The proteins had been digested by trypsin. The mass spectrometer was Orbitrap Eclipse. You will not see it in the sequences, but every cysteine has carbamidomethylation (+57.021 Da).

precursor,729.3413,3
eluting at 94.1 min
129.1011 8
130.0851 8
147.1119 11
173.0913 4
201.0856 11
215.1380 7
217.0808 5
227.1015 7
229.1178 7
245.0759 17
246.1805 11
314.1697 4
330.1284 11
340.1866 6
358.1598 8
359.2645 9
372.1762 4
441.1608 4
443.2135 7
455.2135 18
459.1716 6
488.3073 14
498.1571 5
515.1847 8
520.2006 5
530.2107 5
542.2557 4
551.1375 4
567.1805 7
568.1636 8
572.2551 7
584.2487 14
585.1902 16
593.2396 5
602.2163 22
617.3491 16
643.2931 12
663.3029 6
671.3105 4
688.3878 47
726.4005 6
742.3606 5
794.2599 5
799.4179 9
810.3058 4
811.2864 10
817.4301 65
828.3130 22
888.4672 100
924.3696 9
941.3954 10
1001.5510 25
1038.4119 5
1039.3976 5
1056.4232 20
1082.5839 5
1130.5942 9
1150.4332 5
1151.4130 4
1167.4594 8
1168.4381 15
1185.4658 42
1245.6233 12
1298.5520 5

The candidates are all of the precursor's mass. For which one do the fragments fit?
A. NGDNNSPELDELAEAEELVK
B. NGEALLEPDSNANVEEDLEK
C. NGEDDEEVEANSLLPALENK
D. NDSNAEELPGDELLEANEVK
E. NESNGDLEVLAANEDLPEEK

A, i.e. NGDNNSPELDELAEAEELVK. Matched b and y fragment ions: 18 for A, 1 for B, 1 for C, 2 for D and 1 for E.

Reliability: very strong, 99%
Assignments:
* 129.1011 = y1-H2O
* 130.0851 = y1-NH3
* 147.1119 = y1
* 173.0913 = int(AE-CO)
* 201.0856 = int(AE)
* 217.0808 = int(DE-CO)
* 227.1015 = int(PE)
* 229.1178 = int(LD)
* 245.0759 = int(DE)
* 246.1805 = y2
* 314.1697 = int(ELA)
* 330.1284 = int(EAE)
* 340.1866 = int(PEL)
* 358.1598 = int(ELD)
* 359.2645 = y3
* 372.1762 = int(EEL)
* 443.2135 = int(ELAE)
* 455.2135 = int(PELD)
* 459.1716 = int(EAEE)
* 488.3073 = y4
* 498.1571 = b5-NH3
* 515.1847 = b5
* 585.1902 = b6-NH3
* 602.2163 = b6
* 617.3491 = y5
* 688.3878 = y6
* 799.4179 = y7-H2O
* 810.3058 = b8-H2O
* 811.2864 = b8-NH3
* 817.4301 = y7
* 828.3130 = b8
* 888.4672 = y8
* 924.3696 = b9-NH3
* 941.3954 = b9
* 1001.5510 = y9
* 1038.4119 = b10-H2O
* 1039.3976 = b10-NH3
* 1056.4232 = b10
* 1130.5942 = y10
* 1167.4594 = b11-H2O
* 1168.4381 = b11-NH3
* 1185.4658 = b11
* 1245.6233 = y11
* 1298.5520 = b12